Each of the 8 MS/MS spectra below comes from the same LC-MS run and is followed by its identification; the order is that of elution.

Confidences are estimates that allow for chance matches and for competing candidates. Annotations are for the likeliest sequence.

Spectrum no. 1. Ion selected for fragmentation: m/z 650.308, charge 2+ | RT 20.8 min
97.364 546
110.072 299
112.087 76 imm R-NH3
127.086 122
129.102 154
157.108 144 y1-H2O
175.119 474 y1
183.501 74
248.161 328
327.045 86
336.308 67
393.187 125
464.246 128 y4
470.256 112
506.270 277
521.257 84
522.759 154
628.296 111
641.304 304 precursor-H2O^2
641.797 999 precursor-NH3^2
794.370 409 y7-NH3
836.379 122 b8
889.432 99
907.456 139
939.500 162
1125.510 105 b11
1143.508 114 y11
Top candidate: RGMSGAFETSTR - fairly high, 90%
Explained intensity: 49%
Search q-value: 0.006
Protein: Heat shock protein DnaJ domain protein (Pden_1874, A1B375)
Residues: 25-36
Likely also present: GPTHIAAMGTDTK [z=2] - y2 248.161, b4 393.187, b5 506.270, y5 521.257, y9 907.456

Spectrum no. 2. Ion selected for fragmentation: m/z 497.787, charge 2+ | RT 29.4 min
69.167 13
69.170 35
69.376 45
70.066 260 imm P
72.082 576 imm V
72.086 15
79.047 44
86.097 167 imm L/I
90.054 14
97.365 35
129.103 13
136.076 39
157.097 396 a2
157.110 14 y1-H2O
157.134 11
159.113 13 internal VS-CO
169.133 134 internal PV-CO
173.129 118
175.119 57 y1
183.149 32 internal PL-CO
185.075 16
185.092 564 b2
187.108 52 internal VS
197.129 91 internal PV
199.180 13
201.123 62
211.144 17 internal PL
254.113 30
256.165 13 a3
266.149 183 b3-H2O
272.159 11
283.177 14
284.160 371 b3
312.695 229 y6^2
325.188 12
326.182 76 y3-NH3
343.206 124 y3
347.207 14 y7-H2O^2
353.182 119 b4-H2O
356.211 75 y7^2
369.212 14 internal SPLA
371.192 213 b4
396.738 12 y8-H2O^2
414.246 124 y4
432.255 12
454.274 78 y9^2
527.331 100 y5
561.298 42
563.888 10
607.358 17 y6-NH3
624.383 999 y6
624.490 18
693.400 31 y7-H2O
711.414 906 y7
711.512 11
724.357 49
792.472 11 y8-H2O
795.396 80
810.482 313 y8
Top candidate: SPVSPLAPAR - high, 99%
Explained intensity: 89%
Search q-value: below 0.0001
Protein: Arginine biosynthesis bifunctional protein ArgJ (argJ, A1B590)
Residues: 54-63
Likely also present: SLAYEVASR [z=2] - b2 201.123, b3 272.159, y4 432.255, y5 561.298, y6 724.357, y7 795.396

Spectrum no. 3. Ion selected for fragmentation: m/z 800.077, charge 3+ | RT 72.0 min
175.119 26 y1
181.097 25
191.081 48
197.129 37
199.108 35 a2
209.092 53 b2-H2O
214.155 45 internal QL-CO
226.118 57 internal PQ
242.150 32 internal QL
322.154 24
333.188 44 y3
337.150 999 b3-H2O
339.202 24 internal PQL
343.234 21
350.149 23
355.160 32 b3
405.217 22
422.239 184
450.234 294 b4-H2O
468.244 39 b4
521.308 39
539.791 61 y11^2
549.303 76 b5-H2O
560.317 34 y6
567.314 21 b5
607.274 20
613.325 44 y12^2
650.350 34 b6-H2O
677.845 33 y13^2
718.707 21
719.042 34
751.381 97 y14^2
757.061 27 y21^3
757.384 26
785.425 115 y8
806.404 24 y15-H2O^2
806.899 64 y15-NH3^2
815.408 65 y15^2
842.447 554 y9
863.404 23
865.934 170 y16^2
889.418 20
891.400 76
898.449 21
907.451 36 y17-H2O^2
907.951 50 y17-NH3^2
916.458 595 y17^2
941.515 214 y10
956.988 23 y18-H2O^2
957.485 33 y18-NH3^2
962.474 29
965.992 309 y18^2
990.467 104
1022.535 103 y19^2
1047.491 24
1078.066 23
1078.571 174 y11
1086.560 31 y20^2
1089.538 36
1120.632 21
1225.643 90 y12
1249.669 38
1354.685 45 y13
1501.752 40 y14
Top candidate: EPQLVTTQFEFHVGPQGAVGTR - high, 99%
Explained intensity: 84%
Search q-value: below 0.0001
Protein: Periplasmic binding protein (Pden_2980, A1B6B9)
Residues: 103-124

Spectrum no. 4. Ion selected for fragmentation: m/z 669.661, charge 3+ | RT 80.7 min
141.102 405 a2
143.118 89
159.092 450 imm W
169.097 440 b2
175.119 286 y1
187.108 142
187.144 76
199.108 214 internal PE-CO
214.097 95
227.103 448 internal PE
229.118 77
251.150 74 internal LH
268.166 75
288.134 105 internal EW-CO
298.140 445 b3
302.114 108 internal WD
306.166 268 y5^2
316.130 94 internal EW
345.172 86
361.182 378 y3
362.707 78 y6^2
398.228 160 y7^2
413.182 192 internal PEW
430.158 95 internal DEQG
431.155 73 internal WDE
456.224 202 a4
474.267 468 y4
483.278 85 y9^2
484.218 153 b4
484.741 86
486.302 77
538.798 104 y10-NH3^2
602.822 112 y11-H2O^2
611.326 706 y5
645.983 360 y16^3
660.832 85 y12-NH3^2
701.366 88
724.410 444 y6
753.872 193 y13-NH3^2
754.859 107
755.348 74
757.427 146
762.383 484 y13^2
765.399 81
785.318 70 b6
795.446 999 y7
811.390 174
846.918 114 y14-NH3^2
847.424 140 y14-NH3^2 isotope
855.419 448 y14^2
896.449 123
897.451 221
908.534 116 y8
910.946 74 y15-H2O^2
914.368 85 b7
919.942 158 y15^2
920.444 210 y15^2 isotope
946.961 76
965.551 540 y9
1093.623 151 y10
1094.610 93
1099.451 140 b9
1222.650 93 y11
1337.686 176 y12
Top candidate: APEWWDEQGIALHLGER - high, 99%
Explained intensity: 85%
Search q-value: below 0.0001
Protein: FAD-dependent pyridine nucleotide-disulfide oxidoreductase (Pden_2324, A1B4H1)
Residues: 62-78

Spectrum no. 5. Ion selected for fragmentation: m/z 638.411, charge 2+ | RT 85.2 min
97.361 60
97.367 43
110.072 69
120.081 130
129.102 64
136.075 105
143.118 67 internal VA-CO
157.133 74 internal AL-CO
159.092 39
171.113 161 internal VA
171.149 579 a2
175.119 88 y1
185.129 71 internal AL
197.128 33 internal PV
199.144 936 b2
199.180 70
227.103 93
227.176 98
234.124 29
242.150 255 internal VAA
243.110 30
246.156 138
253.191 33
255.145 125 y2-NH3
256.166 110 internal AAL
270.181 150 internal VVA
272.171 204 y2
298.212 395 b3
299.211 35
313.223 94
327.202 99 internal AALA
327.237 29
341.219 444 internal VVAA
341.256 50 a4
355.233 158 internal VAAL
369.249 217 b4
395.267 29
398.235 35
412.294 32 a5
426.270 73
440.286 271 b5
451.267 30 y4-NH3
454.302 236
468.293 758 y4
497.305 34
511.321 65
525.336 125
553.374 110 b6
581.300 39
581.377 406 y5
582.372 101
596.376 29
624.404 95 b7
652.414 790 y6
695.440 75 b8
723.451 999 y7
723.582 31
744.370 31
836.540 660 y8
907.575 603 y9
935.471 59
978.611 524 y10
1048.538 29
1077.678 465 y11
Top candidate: VVVAALAALPVPR - high, 99%
Explained intensity: 83%
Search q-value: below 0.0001
Protein: Thiamine pyrophosphate enzyme TPP binding domain protein (Pden_0633, A1AZQ1)
Residues: 320-332

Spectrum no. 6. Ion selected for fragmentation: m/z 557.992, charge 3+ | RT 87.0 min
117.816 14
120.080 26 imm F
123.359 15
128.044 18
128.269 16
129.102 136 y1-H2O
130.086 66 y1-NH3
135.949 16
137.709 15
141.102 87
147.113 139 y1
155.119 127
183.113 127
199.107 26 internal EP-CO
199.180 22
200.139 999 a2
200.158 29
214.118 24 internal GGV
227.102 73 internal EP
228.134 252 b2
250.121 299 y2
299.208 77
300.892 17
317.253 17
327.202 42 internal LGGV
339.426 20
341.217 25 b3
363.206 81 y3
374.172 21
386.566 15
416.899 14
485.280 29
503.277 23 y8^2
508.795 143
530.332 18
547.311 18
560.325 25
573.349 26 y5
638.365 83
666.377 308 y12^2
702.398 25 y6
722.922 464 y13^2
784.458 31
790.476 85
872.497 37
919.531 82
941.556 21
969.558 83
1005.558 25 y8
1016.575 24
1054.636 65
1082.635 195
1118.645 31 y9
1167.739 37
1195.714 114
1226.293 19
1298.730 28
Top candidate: NILGGVIFREPIICK - fairly high, 90%
Protein: Isocitrate dehydrogenase [NADP] (Pden_2961, A1B6A1)
Residues: 101-115

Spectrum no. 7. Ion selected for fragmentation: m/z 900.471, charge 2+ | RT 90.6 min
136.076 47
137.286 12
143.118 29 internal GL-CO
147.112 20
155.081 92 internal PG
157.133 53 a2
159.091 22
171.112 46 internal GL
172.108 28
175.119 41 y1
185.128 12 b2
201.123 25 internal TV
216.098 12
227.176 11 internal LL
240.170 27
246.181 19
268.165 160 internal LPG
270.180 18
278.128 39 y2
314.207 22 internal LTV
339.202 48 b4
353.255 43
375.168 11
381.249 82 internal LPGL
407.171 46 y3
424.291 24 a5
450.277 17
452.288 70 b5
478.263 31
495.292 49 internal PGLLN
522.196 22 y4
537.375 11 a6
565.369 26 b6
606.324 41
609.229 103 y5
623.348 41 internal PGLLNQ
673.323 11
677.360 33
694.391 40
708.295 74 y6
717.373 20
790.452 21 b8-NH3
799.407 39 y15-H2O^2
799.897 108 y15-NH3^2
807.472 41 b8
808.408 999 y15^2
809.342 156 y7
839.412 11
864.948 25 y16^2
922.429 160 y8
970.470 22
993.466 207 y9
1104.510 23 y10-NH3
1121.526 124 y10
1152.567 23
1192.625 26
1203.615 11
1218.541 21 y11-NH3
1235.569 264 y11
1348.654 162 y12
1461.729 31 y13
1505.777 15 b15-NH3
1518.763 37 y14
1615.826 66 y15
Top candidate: ALPGLLNQALTVSDECR - fairly high, 90%
Protein: Glutamine--fructose-6-phosphate aminotransferase [isomerizing] (glmS, A1AZN7)
Residues: 435-451

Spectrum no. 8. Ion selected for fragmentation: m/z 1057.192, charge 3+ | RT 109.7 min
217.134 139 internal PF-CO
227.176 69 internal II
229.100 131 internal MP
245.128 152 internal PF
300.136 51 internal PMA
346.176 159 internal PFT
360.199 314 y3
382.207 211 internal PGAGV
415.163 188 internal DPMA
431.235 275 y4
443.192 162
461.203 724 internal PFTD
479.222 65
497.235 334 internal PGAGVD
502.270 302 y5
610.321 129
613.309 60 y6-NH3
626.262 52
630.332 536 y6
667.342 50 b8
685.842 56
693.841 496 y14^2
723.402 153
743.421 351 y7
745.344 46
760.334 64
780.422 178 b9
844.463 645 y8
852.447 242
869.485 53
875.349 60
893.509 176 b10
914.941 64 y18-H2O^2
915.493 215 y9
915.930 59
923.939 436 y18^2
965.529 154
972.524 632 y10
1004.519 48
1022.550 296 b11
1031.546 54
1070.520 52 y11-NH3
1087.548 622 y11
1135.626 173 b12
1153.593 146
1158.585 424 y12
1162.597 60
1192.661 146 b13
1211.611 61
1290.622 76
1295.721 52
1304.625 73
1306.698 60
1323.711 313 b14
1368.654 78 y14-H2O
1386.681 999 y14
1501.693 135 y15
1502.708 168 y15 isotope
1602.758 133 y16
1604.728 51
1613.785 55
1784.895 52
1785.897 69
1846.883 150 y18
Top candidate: GLPGAGVDIIELGMPFTDPMADGATIQAAGQR - high, 99%
Explained intensity: 83%
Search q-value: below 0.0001
Protein: Tryptophan synthase alpha chain (trpA, A1AYV3)
Residues: 39-70

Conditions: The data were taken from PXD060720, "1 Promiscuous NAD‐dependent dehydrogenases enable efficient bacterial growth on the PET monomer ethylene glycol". Biological source: Paracoccus denitrificans SD1. Sample conditions: material: cells. For digestion, trypsin was used. Peptides were fragmented with HCD and the spectra were recorded on Orbitrap Exploris 480.